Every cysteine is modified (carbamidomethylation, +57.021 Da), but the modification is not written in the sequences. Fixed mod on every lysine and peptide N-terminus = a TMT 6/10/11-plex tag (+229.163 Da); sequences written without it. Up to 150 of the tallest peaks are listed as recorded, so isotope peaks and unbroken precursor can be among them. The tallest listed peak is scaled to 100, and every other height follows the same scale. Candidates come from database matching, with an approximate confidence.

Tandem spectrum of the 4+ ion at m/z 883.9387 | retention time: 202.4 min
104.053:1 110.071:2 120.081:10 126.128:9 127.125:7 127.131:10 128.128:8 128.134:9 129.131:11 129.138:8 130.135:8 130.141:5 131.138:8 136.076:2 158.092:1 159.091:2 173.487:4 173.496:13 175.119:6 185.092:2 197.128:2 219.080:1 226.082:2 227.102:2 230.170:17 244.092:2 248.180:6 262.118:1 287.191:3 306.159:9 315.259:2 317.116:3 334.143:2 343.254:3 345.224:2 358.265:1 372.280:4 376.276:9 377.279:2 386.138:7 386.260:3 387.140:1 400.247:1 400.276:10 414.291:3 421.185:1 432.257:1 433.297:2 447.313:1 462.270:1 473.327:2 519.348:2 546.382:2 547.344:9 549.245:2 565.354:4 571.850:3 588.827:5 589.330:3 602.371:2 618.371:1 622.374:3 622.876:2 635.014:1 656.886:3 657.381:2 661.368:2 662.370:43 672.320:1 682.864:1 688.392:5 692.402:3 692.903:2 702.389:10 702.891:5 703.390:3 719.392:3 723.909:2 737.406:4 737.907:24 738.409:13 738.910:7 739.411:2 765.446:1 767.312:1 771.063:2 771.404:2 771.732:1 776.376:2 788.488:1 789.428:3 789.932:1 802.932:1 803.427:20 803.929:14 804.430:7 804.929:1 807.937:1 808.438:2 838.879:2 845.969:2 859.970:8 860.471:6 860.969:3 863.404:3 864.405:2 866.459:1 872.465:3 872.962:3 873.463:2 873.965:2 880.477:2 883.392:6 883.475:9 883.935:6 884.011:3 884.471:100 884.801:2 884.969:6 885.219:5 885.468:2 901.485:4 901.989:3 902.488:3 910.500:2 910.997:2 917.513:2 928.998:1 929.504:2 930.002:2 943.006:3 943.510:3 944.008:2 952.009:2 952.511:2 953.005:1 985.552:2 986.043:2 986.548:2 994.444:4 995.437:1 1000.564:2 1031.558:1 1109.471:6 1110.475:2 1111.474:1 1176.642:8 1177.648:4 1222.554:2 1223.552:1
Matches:
* LKEAQNTCAMLTTFNEIDMSNIQDMR 0.99
Mods: only the fixed ones; Theoretical neutral mass: 3531.7236 Da; Precursor error: +0.6 ppm; Explained intensity: 44%; Bond coverage: 17 of 25; Neutral mass: 3531.726 Da
What each peak is:
| m/z | ion |
|---|---|
| 104.053 | Imm-M |
| 120.081 | Imm-F |
| 126.128 | reporter |
| 127.125 | reporter |
| 127.131 | reporter |
| 128.128 | reporter |
| 128.134 | reporter |
| 129.131 | reporter |
| 129.138 | reporter |
| 130.135 | reporter |
| 130.141 | reporter |
| 131.138 | reporter |
| 158.092 | y1-NH3 |
| 175.119 | y1 |
| 230.170 | whole tag |
| 306.159 | y2 |
| 315.259 | a1 |
| 343.254 | b1 |
| 421.185 | y3 |
| 549.245 | y4 |
| 571.850 | b6++ |
| 622.374 | b7++ |
| 622.876 | b7++ 13C |
| 702.389 | b8++ |
| 702.891 | b8++ 13C |
| 703.390 | b8++ 13C2 |
| 737.907 | b9++ |
| 738.409 | b9++ 13C |
| 738.910 | b9++ 13C2 |
| 739.411 | b9++ 13C3 |
| 776.376 | y6 |
| 803.427 | b10++ |
| 803.929 | b10++ 13C |
| 804.430 | b10++ 13C2 |
| 804.929 | b10++ 13C3 |
| 859.970 | b11++ |
| 860.471 | b11++ 13C |
| 860.969 | b11++ 13C2 |
| 863.404 | y7 |
| 864.405 | y7 13C |
| 883.935 | p++++ |
| 901.485 | b12-H2O++ |
| 901.989 | b12-H2O++ 13C |
| 902.488 | b12-H2O++ 13C2 |
| 910.500 | b12++ |
| 910.997 | b12++ 13C |
| 952.009 | b13-H2O++ |
| 952.511 | b13-H2O++ 13C |
| 953.005 | b13-H2O++ 13C2 |
| 994.444 | y8 |
| 1109.471 | y9 |
| 1110.475 | y9 13C |
| 1111.474 | y9 13C2 |
| 1222.554 | y10 |
| 1223.552 | y10 13C |

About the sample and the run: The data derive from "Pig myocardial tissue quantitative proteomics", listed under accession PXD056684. Organism of origin: Sus scrofa domesticus. Recorded for this sample: strain: Large White; material: myocardial tissue. The enzyme used for digestion was trypsin. Instrument and fragmentation method: Orbitrap Fusion, HCD.